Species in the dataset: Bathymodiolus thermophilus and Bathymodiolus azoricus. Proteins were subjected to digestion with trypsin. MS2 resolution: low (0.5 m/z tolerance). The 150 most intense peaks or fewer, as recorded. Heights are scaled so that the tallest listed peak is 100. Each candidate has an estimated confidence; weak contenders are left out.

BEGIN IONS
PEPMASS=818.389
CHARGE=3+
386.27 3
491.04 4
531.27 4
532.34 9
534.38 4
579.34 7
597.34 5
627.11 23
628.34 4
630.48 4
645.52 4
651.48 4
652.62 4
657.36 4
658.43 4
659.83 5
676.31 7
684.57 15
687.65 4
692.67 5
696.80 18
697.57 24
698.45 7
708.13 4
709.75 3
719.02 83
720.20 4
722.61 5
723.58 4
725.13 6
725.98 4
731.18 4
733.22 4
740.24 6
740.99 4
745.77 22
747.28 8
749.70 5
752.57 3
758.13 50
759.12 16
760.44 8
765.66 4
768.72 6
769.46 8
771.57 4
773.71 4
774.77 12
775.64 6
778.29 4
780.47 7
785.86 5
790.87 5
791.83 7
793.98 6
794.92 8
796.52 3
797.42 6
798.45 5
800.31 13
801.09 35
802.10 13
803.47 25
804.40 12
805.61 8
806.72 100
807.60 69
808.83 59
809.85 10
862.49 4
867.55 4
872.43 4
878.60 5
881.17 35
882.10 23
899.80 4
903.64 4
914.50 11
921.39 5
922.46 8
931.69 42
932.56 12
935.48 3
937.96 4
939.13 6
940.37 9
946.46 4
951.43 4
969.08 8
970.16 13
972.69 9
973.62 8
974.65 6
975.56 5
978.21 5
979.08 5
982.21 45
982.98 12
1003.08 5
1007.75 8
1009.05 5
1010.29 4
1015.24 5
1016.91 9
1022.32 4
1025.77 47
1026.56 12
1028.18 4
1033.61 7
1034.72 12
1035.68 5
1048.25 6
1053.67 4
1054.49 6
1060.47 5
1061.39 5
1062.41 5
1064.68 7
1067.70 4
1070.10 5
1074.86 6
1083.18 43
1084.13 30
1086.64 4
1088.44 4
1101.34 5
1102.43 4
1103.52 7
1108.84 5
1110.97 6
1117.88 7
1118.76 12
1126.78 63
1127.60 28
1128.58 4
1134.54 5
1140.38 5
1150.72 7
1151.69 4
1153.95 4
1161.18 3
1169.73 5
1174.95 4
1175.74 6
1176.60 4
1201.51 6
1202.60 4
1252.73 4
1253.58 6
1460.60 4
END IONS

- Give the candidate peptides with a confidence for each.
  - NSSDSTTFVFDPTNINSGTHAIK [very strong, 99%]

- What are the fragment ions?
  940.37 y9; 1054.49 y10; 1252.73 y12; 627.11 y12 2+; 684.57 y13 2+; 758.13 y14 2+; 881.17 y16 2+; 931.69 y17 2+; 982.21 y18 2+; 1025.77 y19 2+; 1083.18 y20 2+; 1126.78 y21 2+; 1201.51 b11; 914.50 b17 2+; 1202.60 b11 iso1

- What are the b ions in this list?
  b11 and b17.